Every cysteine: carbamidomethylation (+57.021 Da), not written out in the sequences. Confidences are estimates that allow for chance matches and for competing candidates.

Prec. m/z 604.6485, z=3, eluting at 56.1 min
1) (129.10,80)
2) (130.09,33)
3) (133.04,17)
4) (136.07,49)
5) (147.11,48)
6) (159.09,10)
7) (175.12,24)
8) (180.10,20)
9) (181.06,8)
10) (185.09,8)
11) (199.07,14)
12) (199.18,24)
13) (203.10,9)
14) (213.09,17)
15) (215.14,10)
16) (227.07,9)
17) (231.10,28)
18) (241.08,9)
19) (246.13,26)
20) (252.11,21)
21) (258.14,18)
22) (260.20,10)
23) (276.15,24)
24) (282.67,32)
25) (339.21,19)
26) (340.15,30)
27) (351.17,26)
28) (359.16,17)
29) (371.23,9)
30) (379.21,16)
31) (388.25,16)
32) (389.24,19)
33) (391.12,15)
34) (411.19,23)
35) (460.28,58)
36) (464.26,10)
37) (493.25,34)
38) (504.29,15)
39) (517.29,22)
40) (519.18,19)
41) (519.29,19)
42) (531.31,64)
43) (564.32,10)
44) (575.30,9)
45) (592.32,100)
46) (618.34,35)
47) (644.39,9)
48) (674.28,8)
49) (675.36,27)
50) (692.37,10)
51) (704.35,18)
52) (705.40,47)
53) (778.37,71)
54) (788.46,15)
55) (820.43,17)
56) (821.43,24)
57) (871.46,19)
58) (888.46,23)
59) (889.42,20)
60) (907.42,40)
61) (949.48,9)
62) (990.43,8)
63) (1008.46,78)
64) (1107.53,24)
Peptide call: LQHNVLVTECTEQLK (0.99)
Modifications: only the fixed ones
Calculated monoisotopic mass: 1810.9247 Da
Taxon: Mytilus edulis
Neutral mass: 1810.924 Da
Fragment assignments:
y1-H2O	129.10
y1-NH3	130.09
immonium C(cam)	133.04
y1	147.11
y2	260.20
internal-HNV	351.17
internal-TEQ	359.16
y3-NH3	371.23
b3	379.21
y3	388.25
internal-TEC	391.12
internal-HNVL	464.26
b4	493.25
y4	517.29
internal-CTEQ	519.18
a5	564.32
b5-NH3	575.30
b5	592.32
y5	618.34
b6	705.40
y6	778.37
y7	907.42
y8	1008.46
y9	1107.53

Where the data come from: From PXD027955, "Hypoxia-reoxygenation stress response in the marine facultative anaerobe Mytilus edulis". Sample source (organism): Mytilus edulis. Sample details: material: digestive gland mitochondria; extract: phosphoprotein enrichment; treatment: normoxic control. The proteins underwent trypsin digestion. MS/MS acquired on Q Exactive.